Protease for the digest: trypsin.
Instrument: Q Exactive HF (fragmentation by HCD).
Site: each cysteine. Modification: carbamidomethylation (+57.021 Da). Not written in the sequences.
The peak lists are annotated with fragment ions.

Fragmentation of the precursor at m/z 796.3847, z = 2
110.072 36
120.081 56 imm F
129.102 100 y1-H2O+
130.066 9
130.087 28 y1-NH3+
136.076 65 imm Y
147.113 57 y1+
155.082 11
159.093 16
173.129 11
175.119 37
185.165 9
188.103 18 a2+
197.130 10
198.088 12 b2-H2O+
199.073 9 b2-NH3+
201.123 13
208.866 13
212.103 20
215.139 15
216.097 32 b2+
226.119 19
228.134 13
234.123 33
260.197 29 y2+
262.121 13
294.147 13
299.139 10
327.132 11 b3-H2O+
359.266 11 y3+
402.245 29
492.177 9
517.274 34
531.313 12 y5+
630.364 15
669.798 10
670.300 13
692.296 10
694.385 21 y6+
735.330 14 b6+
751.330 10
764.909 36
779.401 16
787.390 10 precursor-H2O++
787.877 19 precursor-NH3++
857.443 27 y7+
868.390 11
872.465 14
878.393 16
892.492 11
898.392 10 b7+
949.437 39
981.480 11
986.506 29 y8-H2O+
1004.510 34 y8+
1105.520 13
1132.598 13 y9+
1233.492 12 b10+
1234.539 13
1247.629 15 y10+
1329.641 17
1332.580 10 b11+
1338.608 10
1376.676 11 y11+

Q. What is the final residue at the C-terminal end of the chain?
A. K = lysine.

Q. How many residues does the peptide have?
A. The peptide is 13 residues long.

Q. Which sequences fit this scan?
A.
1. NTEDKFYYGDVLK, probability 99%

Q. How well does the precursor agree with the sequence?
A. Using the theoretical m/z of 796.3856, one obtains an error of -1.1 ppm.

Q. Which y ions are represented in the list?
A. y1, y2, y3, y5, y6, y7, y8, y9, y10 and y11.

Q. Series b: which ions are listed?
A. b2, b6, b7, b10 and b11.

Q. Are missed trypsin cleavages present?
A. n = 1; after K5.